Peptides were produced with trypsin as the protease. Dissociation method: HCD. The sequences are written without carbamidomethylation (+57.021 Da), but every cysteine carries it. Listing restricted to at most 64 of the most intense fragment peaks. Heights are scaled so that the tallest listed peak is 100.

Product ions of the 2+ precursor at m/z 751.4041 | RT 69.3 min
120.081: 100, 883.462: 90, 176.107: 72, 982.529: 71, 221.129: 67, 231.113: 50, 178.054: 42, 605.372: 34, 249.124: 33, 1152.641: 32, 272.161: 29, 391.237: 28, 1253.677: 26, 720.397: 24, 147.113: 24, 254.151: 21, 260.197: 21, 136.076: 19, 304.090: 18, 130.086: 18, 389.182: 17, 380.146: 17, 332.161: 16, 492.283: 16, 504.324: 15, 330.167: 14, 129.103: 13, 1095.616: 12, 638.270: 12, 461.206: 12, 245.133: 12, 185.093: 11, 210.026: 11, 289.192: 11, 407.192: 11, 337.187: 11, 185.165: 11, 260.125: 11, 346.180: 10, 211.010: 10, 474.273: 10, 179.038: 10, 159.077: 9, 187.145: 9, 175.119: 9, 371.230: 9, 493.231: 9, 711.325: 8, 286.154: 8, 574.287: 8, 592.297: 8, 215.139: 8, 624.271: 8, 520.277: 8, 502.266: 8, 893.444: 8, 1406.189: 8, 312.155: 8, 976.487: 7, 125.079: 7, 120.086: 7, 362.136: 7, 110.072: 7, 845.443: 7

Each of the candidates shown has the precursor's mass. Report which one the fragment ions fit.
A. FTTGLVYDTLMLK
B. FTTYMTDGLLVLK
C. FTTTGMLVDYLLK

Pick A, FTTGLVYDTLMLK. b and y ions matched in the spectrum: 14 for A, 5 for B and 5 for C.

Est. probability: 99%
Matched peaks: 120.081 [F immonium]; 129.103 [y1-H2O]; 130.086 [y1-NH3]; 136.076 [Y immonium]; 147.113 [y1]; 159.077 [internal-TG]; 187.145 [internal-TL-CO]; 215.139 [internal-TL]; 221.129 [a2]; 231.113 [b2-H2O]; 245.133 [internal-LM]; 249.124 [b2]; 254.151 [internal-TGL-H2O]; 260.125 [internal-TTG]; 260.197 [y2]; 272.161 [internal-TGL]; 312.155 [internal-DTL-H2O]; 330.167 [internal-DTL]; 332.161 [b3-H2O]; 346.180 [internal-TLM]; 362.136 [internal-YDT-H2O]; 371.230 [internal-TGLV]; 380.146 [internal-YDT]; 389.182 [b4-H2O]; 391.237 [y3]; 407.192 [b4]; 461.206 [internal-DTLM]; 492.283 [a5]; 493.231 [internal-YDTL]; 502.266 [b5-H2O]; 504.324 [y4]; 520.277 [b5]; 605.372 [y5]; 720.397 [y6]; 883.462 [y7]; 982.529 [y8]; 1095.616 [y9]; 1152.641 [y10]; 1253.677 [y11]